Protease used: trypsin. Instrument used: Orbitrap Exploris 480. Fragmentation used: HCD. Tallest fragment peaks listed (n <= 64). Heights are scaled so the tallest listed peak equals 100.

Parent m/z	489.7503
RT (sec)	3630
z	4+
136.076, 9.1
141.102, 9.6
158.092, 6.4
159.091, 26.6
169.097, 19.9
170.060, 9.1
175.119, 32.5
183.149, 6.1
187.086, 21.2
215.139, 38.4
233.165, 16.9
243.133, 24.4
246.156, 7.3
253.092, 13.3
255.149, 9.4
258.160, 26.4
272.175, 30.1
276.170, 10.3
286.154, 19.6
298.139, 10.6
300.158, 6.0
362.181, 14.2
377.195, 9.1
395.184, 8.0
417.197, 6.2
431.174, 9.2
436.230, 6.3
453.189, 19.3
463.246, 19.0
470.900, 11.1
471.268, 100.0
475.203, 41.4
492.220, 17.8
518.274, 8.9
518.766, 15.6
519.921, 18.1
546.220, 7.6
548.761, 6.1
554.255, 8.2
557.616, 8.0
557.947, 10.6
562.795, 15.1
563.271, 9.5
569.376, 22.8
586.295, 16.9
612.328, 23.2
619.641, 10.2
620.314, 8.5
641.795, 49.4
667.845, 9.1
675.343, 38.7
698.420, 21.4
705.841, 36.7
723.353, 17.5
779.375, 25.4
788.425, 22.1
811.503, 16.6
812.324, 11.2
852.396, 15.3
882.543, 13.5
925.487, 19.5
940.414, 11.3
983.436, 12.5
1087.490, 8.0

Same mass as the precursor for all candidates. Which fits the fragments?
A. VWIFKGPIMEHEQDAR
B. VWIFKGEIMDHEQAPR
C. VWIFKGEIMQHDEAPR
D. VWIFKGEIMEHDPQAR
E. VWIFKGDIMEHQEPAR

VWIFKGEIMEHDPQAR, option D. The counts of b and y ions that match are 10 for A, 15 for B, 14 for C, 18 for D and 10 for E.

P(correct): 0.99
Fragment matches: 175.119 -> y1 +R | 246.156 -> y2 +A | 471.268 -> y4 +PQ | 586.295 -> y5 +D | 723.353 -> y6 +H | 362.181 -> y6²⁺ | 852.396 -> y7 +E | 983.436 -> y8 +M | 492.220 -> y8²⁺ | 548.761 -> y9²⁺ +I | 641.795 -> y11²⁺ +GE | 705.841 -> y12²⁺ +K | 470.900 -> y12³⁺ | 779.375 -> y13²⁺ +F | 519.921 -> y13³⁺ | 557.616 -> y14³⁺ +I | 619.641 -> y15³⁺ +W | 286.154 -> b2 +VW | 158.092 -> y1-NH3 | 258.160 -> a2 | 215.139 -> int. EI-CO | 243.133 -> int. EI | 253.092 -> int. HD | 276.170 -> int. FK | 300.158 -> int. GEI | 159.091 -> immonium W | 557.947 -> y14³⁺ 13C